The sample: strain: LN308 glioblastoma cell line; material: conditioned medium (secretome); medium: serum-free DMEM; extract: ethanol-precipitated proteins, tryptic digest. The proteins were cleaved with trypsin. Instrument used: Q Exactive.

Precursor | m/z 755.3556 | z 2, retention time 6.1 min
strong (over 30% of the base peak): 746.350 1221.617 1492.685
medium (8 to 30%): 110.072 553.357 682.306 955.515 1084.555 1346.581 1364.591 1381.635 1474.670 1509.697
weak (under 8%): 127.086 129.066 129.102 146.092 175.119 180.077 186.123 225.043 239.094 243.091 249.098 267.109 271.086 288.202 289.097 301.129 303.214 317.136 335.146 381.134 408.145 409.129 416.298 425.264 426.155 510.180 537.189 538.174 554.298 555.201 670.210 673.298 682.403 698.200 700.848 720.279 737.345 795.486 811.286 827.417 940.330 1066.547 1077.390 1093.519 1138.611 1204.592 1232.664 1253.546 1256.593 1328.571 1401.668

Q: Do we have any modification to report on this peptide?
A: Yes, specifically carbamidomethylation on C2 and carbamidomethylation on C5.

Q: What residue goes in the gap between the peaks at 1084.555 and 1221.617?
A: The residue mass of histidine (H) is 137.059, which matches the gap of 137.062.

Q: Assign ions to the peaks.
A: y2 303.214 | y3 416.298 | y4 553.357 | y5 682.403 | y6 795.486 | y7 955.515 | y8 1084.555 | y9 1221.617 | y10 1381.635 | b2 289.097 | b3 426.155 | b4 555.201 | b10^2 682.306 | y1-H2O 129.102 | y8-H2O 1066.547 | y9-NH3 1204.592 | b2-H2O 271.086 | b3-H2O 408.145 | b3-NH3 409.129 | b4-H2O 537.189 | b4-NH3 538.174 | b5-NH3 698.200 | b6-NH3 811.286 | b7-NH3 940.330 | b8-NH3 1077.390 | b10-NH3 1346.581 | b10-H2O^2 673.298 | parent-H2O^2 746.350 | parent 1509.697 | internal HE-H2O 249.098 | internal HE 267.109 | imm. H 110.072

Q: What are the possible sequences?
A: QC[Carbamidomethyl]HEC[Carbamidomethyl]IEHIRK (almost certain)

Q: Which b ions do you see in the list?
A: b2, b3, b4 and b10.

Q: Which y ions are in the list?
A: y2, y3, y4, y5, y6, y7, y8, y9 and y10.

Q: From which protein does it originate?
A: Probable serine carboxypeptidase CPVL (CPVL, Q9H3G5), residues 270 to 280.

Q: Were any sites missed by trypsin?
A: missed=1; after R10.